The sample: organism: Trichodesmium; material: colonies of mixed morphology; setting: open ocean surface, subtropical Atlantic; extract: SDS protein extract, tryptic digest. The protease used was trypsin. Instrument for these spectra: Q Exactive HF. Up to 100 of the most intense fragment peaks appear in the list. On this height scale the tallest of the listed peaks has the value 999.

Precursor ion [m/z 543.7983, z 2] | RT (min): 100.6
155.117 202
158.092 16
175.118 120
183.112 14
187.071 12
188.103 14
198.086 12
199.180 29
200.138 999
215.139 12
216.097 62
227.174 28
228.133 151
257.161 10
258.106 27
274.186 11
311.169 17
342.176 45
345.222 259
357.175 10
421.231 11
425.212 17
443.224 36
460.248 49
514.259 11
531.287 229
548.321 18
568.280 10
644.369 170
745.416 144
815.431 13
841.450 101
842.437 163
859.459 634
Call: (cam)-GINTLADAVR (70%)
Measured neutral mass: 1085.582 Da
Ions assigned: y1-NH3 158.09 | y1 175.12 | internal AD 187.07 | internal NT-CO 188.10 | internal NT-H2O 198.09 | a2 200.14 | internal TL 215.14 | internal NT 216.10 | b2 228.13 | y2-NH3 257.16 | internal ADA 258.11 | y2 274.19 | b3 342.18 | y3 345.22 | internal ADAV 357.18 | y8-H2O^2 421.23 | b4-H2O 425.21 | b4 443.22 | y4 460.25 | y5-NH3 514.26 | y5 531.29 | y6 644.37 | y7 745.42 | y8-H2O 841.45 | y8-NH3 842.44 | y8 859.46